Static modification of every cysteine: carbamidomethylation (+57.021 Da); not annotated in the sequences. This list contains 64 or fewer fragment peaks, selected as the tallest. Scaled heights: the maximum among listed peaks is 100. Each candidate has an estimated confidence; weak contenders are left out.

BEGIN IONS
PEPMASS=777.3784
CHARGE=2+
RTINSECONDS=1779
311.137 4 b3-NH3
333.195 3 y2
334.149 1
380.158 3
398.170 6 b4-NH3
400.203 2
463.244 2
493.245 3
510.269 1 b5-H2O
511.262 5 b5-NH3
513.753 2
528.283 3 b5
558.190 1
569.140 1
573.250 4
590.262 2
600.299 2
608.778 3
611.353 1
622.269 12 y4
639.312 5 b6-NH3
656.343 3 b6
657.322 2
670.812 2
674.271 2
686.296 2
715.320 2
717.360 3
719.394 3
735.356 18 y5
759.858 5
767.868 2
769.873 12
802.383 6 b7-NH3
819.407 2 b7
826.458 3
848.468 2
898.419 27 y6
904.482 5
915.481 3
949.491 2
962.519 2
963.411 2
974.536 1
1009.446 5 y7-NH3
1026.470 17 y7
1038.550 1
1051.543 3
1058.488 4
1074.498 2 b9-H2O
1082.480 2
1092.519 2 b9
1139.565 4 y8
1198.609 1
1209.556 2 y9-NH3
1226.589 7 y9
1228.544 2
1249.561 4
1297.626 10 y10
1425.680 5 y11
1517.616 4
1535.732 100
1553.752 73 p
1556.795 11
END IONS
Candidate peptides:
1. QQASLQYLCEWK (99%)
Mods: only the fixed ones | Formula: C69H104N18O21S | Monoisotopic mass: 1552.7344 Da | Error: +5.0 ppm | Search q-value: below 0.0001

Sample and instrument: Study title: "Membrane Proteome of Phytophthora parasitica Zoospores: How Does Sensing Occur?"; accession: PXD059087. Sample species: Phytophthora nicotianae. Conditions of this sample: material: zoospore flagella membrane fraction; time: zoospore stage; medium: V8 liquid medium, then 2% water agar for 7 days, zoospores released in water; extract: membrane-enriched (Mem-PER), SDS-PAGE gel band in-gel tryptic digest. Cleaved with trypsin. Acquisition was done on timsTOF Pro.